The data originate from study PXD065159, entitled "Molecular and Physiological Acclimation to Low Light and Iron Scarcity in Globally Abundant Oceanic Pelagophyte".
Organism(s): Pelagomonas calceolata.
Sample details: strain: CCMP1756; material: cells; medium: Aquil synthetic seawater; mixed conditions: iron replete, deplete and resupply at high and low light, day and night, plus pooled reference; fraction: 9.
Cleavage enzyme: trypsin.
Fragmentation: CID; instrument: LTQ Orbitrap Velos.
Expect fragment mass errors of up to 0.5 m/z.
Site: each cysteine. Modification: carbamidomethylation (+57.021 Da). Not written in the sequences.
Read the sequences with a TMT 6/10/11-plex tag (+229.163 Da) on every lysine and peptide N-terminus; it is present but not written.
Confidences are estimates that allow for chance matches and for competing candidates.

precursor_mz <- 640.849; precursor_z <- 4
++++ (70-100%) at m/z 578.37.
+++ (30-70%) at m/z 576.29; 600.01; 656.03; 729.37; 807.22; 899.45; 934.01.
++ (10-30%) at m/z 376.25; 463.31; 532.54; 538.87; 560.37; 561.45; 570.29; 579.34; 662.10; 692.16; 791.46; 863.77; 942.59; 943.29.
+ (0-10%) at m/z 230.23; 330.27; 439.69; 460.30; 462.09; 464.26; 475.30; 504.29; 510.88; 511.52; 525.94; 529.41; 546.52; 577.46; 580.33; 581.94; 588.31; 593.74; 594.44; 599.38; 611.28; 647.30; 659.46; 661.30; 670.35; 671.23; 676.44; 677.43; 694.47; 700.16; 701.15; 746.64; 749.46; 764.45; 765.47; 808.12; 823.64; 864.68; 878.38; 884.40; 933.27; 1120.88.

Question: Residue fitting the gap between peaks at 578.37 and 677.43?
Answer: The difference is 99.06, which corresponds to valine (V), residue mass 99.07.

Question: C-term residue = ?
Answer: Lysine, symbol K.

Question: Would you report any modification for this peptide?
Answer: No, none to report.

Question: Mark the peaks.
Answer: 376.25 (y1), 463.31 (y2), 578.37 (y3), 677.43 (y4), 764.45 (y5), 532.54 (y8++), 943.29 (y13++), 529.41 (b3), 676.44 (b4), 791.46 (b5), 878.38 (b6), 692.16 (b8++), 749.46 (b9++), 807.22 (b10++), 863.77 (b11++), 899.45 (b12++), 942.59 (b13++), 560.37 (y3-H2O), 464.26 (y2 isotope), 561.45 (y3-H2O isotope), 579.34 (y3 isotope), 765.47 (y5 isotope)

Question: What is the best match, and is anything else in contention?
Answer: {"EIGFDSFKDDLASVDSK": "99%"}

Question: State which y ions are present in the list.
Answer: y1, y2, y3, y4, y5, y8 and y13.

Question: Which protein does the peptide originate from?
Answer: methionine adenosyltransferase (PECAL_5P18070, A0A8J2T0S0), residues 935 to 951.

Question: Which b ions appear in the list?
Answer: b3, b4, b5, b6, b8, b9, b10, b11, b12 and b13.